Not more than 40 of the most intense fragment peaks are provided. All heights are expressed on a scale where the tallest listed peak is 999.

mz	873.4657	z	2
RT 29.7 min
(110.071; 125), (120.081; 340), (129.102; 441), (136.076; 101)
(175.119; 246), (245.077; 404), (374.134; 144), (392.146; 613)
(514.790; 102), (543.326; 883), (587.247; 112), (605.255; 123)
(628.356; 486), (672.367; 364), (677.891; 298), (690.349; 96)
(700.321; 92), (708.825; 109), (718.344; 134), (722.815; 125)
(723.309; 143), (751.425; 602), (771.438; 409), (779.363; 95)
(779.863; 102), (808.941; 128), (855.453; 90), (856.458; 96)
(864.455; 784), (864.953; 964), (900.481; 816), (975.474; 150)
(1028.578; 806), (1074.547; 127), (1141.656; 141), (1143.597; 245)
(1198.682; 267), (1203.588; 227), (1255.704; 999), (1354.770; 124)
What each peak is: 175.119 (y1 +R), 543.326 (y5), 672.367 (y6 +E), 771.438 (y7 +V), 900.481 (y8 +E), 1028.578 (y9 +K), 514.790 (y9++), 1141.656 (y10 +L), 1198.682 (y11 +G), 1255.704 (y12 +G), 628.356 (y12++), 1354.770 (y13 +V), 677.891 (y13++), 751.425 (y14++ +F), 808.941 (y15++ +D), 245.077 (b2 +ED), 392.146 (b3 +F), 605.255 (b6 +VGG), 718.344 (b7 +L), 975.474 (b9 +KE), 1074.547 (b10 +V), 1203.588 (b11 +E), 374.134 (b3-H2O), 587.247 (b6-H2O), 690.349 (a7), 864.455 (prec-H2O++), 864.953 (prec-NH3++), 120.081 (imm F)
Best match: EDFVGGLKEVEPSALR
Reliability: secure, 99%
Other possibilities: -
Mods: none | Elemental formula: C77H124N20O26 | Matched intensity: 86% | Cleavages seen: 12 of 15 | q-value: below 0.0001 | From protein: CDC48 cell division cycle protein family member (MMP0176, Q6M0U2) | Location: 480-495 | Order taken from the database: P12-L15

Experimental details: Species listed for the study: Nitratidesulfovibrio vulgaris str. Hildenborough and Methanococcus maripaludis S2. Recorded for this sample: treatment: monoculture; material: whole cells; medium: CCMA medium, anaerobic, 37 °C; time: stationary phase. Peptides were produced with trypsin as the protease. Which instrument and fragmentation? Orbitrap Exploris 480 and HCD.